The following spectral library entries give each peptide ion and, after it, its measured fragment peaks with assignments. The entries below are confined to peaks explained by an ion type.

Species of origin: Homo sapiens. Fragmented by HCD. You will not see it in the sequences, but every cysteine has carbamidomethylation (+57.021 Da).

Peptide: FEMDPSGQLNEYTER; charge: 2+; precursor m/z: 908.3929
136.076:9 <Imm-Y>
157.097:4 <internal PS-CO>
167.081:3 <internal PS-H2O>
175.119:24 <y1>
185.091:17 <internal PS>
213.087:4 <internal DP>
219.079:3 <internal MD-CO>
228.134:2 <internal LN>
242.113:3 <internal PSG>
247.074:4 <internal MD>
249.123:60 <a2>
277.118:74 <b2>
370.172:11 <internal PSGQ>
405.209:10 <y3>
408.156:3 <b3>
523.188:3 <b4>
568.271:19 <y4>
647.307:23 <y11^2>
697.315:12 <y5>
811.359:25 <y6>
899.395:2 <p-H2O^2>
924.441:24 <y7>
1052.490:9 <y8>
1109.524:32 <y9>
1196.554:27 <y10>
1275.591:3 <y11-H2O>
1276.586:9 <y11-NH3>
1293.603:100 <y11>
1408.620:15 <y12>
1539.675:8 <y13>
Estimated confidence: 0.99

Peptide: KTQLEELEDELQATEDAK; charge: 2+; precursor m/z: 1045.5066
147.112:49 <y1>
200.138:19 <y2-H2O>
212.139:22 <b2-H2O>
214.155:20 <internal QL-CO>
215.138:31 <internal LE-CO>
218.149:100 <y2>
225.123:11 <internal LE-H2O>
230.113:53 <internal TQ>
230.149:19 <b2>
242.149:28 <internal QL>
243.133:25 <internal LE>
245.075:10 <internal ED>
259.092:10 <internal EE>
302.134:30 <internal ATE>
333.176:64 <y3>
341.181:19 <b3-NH3>
343.196:36 <internal TQL>
346.123:17 <internal TED>
354.164:11 <internal LEE-H2O>
358.162:10 <internal LED>
358.208:20 <b3>
371.191:23 <internal QLE>
372.176:23 <internal LEE>
417.159:19 <internal ATED>
443.293:29 <a4>
462.219:41 <y4>
471.290:25 <b4>
472.237:9 <internal TQLE>
500.234:9 <internal QLEE>
563.266:99 <y5>
572.335:9 <a5>
582.322:21 <b5-H2O>
600.332:29 <b5>
608.289:19 <b10^2>
634.302:100 <y6>
711.364:20 <b6-H2O>
729.376:44 <b6>
745.334:31 <y7-NH3>
762.361:53 <y7>
842.460:32 <b7>
875.444:46 <y8>
922.423:9 <y16-NH3^2>
971.500:27 <b8>
986.468:9 <y9-H2O>
1004.486:43 <y9>
1036.500:23 <p-H2O^2>
1086.531:40 <b9>
1119.520:46 <y10>
1215.568:50 <b10>
1248.557:68 <y11>
1328.652:33 <b11>
1343.620:7 <y12-H2O>
1361.639:73 <y12>
1456.702:24 <b12>
1472.683:9 <y13-H2O>
1490.680:57 <y13>
1527.744:10 <b13>
1601.708:12 <y14-H2O>
1619.733:53 <y14>
1732.807:31 <y15>
1943.916:8 <b17>
1961.901:11 <y17>
Estimated confidence: 0.99

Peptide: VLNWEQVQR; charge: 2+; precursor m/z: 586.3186
159.092:6 <Imm-W>
175.120:23 <y1>
185.166:70 <a2>
213.161:36 <b2>
228.135:11 <internal LN>
273.136:15 <internal NW-CO>
286.151:3 <y2-NH3>
301.131:6 <internal NW>
303.179:12 <y2>
327.204:20 <b3>
402.247:12 <y3>
414.705:5 <y6-NH3^2>
423.221:3 <y6^2>
430.174:2 <internal NWE>
471.728:4 <y7-NH3^2>
480.246:2 <y7^2>
513.283:6 <b4>
528.274:5 <y8-NH3^2>
530.307:43 <y4>
577.803:11 <p-NH3^2>
641.341:8 <y5-H2O>
642.333:4 <b5>
659.350:79 <y5>
845.430:57 <y6>
942.445:20 <y7-NH3>
959.474:100 <y7>
1055.533:3 <y8-NH3>
1072.561:11 <y8>
Estimated confidence: 0.99

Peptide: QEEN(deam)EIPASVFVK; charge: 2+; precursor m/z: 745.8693
120.081:100 <Imm-F>
129.102:72 <y1-H2O>
130.086:44 <y1-NH3>
147.113:99 <y1>
230.113:55 <a2>
238.118:42 <internal PAS-H2O>
240.097:37 <b2-H2O>
241.081:79 <b2-NH3>
246.181:39 <y2>
256.128:40 <internal PAS>
258.107:52 <b2>
258.144:16 <internal ASV>
334.175:20 <internal SVF>
355.198:41 <internal PASV>
356.106:40 <internal EEN(deam)-H2O>
369.140:25 <b3-H2O>
370.124:23 <b3-NH3>
374.121:39 <internal EEN(deam)>
374.224:10 <y7^2>
387.150:9 <b3>
393.249:73 <y3>
484.168:38 <b4-H2O>
485.151:73 <b4-NH3>
492.316:18 <y4>
502.173:8 <b4>
502.264:54 <internal PASVF>
579.347:21 <y5>
601.329:23 <internal PASVFV>
613.208:57 <b5-H2O>
614.197:22 <b5-NH3>
650.383:18 <y6>
726.288:45 <b6-H2O>
736.862:21 <p-H2O^2>
737.364:22 <p-NH3^2>
860.518:19 <y8>
989.554:15 <y9>
1104.589:9 <y10>
1227.541:9 <b11-H2O>
Estimated confidence: 0.99